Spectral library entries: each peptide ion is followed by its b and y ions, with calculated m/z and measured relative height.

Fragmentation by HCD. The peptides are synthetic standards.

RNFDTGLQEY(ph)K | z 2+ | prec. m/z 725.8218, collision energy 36
147.113	28	y_1
271.151	6	b_2
346.162	1	b_6 2+
390.142	100	y_2
402.704	4	b_7 2+
418.220	5	b_3
519.185	22	y_3
531.254	5	b_9 2+
533.247	65	b_4
634.294	8	b_5
647.244	2	y_4
691.316	45	b_6
760.328	3	y_5
804.400	53	b_7
817.349	6	y_6
918.397	12	y_7
932.458	45	b_8
1061.501	51	b_9
1304.531	6	b_10

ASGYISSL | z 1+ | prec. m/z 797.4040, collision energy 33
132.102	3	y_1
159.076	9	b_2
216.098	15	b_3
219.134	27	y_2
306.166	13	y_3
379.161	100	b_4
492.245	22	b_5
579.277	7	b_6
666.309	4	b_7

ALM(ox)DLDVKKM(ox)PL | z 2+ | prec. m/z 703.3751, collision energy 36
185.128	33	b_2
229.155	100	y_2
332.164	12	b_3
366.228	1	y_6 2+
376.190	7	y_3
423.741	1	y_7 2+
447.191	18	b_4
480.283	2	y_8 2+
504.285	11	y_4
537.797	1	y_9 2+
560.275	3	b_5
611.315	9	y_10 2+
632.380	11	y_5
675.302	6	b_6
731.448	12	y_6
774.370	3	b_7
959.559	5	y_8
1030.560	6	b_9
1074.586	7	y_9
1177.596	1	b_10
1221.622	2	y_10

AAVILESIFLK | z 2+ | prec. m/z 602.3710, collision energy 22
143.081	14	b_2
147.113	18	y_1
242.150	54	b_3
260.197	7	y_2
355.234	39	b_4
407.265	25	y_3
425.258	3	y_7 2+
468.318	13	b_5
481.800	10	y_8 2+
520.349	16	y_4
531.334	26	y_9 2+
566.852	3	y_10 2+
597.361	11	b_6
607.381	32	y_5
684.393	8	b_7
736.424	53	y_6
797.477	5	b_8
849.508	100	y_7
944.545	7	b_9
962.592	77	y_8
1061.661	14	y_9

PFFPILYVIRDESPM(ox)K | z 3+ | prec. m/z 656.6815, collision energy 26
147.113	2	y_1
245.128	53	b_2
391.201	5	y_3
392.197	24	b_3
478.233	4	y_4
607.276	2	y_5
627.313	2	y_10 2+
683.855	5	y_11 2+
740.397	6	y_12 2+
788.924	100	y_13 2+
789.422	81	b_13 2+
862.458	79	y_14 2+
935.992	25	y_15 2+
991.488	1	y_8
1253.620	1	y_10
1366.703	1	y_11

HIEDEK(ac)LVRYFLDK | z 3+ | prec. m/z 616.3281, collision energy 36
147.113	73	y_1
251.150	100	b_2
262.140	79	y_2
375.224	24	y_3
380.193	8	b_3
397.688	5	b_6 2+
454.230	2	b_7 2+
495.220	18	b_4
522.292	9	y_4
581.814	45	b_9 2+
612.361	3	y_9 2+
624.262	12	b_5
663.346	36	b_10 2+
676.882	8	y_10 2+
685.356	7	y_5
734.396	11	y_11 2+
736.880	21	b_11 2+
793.422	2	b_12 2+
798.917	28	y_12 2+
841.457	17	y_6
850.936	12	b_13 2+
855.459	12	y_13 2+
940.525	21	y_7
1006.520	2	b_8
1053.609	19	y_8
1352.757	5	y_10
1467.784	7	y_11

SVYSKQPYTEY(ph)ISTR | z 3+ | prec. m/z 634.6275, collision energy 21
187.108	17	b_2
350.171	2	b_3
363.199	1	y_3
395.708	1	b_7 2+
424.681	1	y_6 2+
475.205	5	y_7 2+
476.283	2	y_4
527.764	1	b_9 2+
605.263	5	y_9 2+
669.292	2	y_10 2+
693.357	3	b_6
719.312	3	y_5
733.340	5	y_11 2+
776.856	15	y_12 2+
848.355	3	y_6
858.387	100	y_13 2+
949.403	7	y_7
953.473	2	b_8
1209.519	3	y_9

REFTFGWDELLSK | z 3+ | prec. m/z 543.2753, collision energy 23
147.113	8	y_1
234.145	23	y_2
267.637	2	b_4 2+
286.151	2	b_2
341.171	5	b_5 2+
347.229	12	y_3
352.695	5	y_6 2+
369.682	9	b_6 2+
433.219	7	b_3
445.735	30	y_7 2+
460.313	12	y_4
462.722	15	b_7 2+
474.245	23	y_8 2+
520.235	6	b_8 2+
534.267	62	b_4
547.779	12	y_9 2+
584.757	8	b_9 2+
589.356	24	y_5
641.299	4	b_10 2+
681.336	50	b_5
697.841	4	b_11 2+
704.383	100	y_6
738.357	83	b_6
741.357	2	b_12 2+
890.462	24	y_7
924.436	7	b_7
947.483	43	y_8
1094.552	2	y_9
1168.506	4	b_9
1281.590	2	b_10

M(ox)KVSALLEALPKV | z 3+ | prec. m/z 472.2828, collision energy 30
118.086	7	y_1
246.181	12	y_2
276.138	3	b_2
323.683	3	b_6 2+
343.234	100	y_3
375.206	3	b_3
380.225	5	b_7 2+
385.245	3	y_7 2+
444.747	3	b_8 2+
456.318	14	y_4
527.355	31	y_5
533.275	37	b_5
646.359	81	b_6
656.398	43	y_6
759.443	18	b_7
769.482	9	y_7
888.486	6	b_8
959.523	3	b_9

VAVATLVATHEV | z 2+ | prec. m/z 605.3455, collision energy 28
118.086	2	y_1
171.113	100	b_2
247.129	3	y_2
270.181	68	b_3
341.218	24	b_4
384.188	27	y_3
435.240	5	y_8 2+
442.266	12	b_5
470.759	1	y_9 2+
485.235	27	y_4
520.293	5	y_10 2+
546.806	9	b_11 2+
555.350	23	b_6
556.273	59	y_5
654.419	7	b_7
655.341	74	y_6
725.456	2	b_8
768.425	41	y_7
869.473	64	y_8
940.510	67	y_9
963.562	1	b_10
1039.578	34	y_10
1092.605	3	b_11
1110.615	10	y_11

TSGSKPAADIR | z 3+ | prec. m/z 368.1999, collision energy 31
175.119	13	y_1
189.087	8	b_2
273.156	2	y_5 2+
288.203	100	y_2
321.682	7	y_6 2+
385.730	2	y_7 2+
403.230	5	y_3
457.756	2	y_9 2+
474.267	6	y_4
501.272	4	y_10 2+
545.304	11	y_5
642.357	95	y_6
770.452	2	y_7